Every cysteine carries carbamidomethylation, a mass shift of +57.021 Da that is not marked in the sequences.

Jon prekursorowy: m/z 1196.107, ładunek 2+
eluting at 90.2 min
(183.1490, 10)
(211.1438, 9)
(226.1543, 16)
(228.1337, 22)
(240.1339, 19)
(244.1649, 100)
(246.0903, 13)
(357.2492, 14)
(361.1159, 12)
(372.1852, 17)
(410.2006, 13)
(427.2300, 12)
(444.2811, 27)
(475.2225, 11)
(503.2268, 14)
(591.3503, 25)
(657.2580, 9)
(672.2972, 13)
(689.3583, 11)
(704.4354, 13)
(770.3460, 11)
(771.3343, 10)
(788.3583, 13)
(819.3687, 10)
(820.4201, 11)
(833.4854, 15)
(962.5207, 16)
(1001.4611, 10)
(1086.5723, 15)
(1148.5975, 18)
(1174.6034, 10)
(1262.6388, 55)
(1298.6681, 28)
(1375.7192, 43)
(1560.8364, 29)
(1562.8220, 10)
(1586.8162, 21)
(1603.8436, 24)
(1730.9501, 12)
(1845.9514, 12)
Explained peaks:
183.1490 → int LP-CO
211.1438 → int LP
226.1543 → y2-H2O
228.1337 → int IN
240.1339 → b3-H2O
244.1649 → y2
246.0903 → int NM
357.2492 → y3
361.1159 → int NMD
372.1852 → b4
444.2811 → y4
503.2268 → b5
591.3503 → y5
704.4354 → y6
770.3460 → b8-H2O
771.3343 → b8-NH3
788.3583 → b8
962.5207 → y8
1148.5975 → y9
1262.6388 → y10
1375.7192 → y11
1586.8162 → y13-NH3
1603.8436 → y13
Hits:
1. GSINMDGLGK[+43.0058]INWEELFSLPK (90%)
Modifications: carbamylation on K10
Chemical formula: C107H167N27O33S
Explained intensity: 70%
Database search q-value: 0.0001
Taxon: Dreissena polymorpha

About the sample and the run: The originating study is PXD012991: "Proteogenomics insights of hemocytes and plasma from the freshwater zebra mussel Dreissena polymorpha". The sample derives from Dreissena polymorpha. The digestion used trypsin. Run on Q Exactive.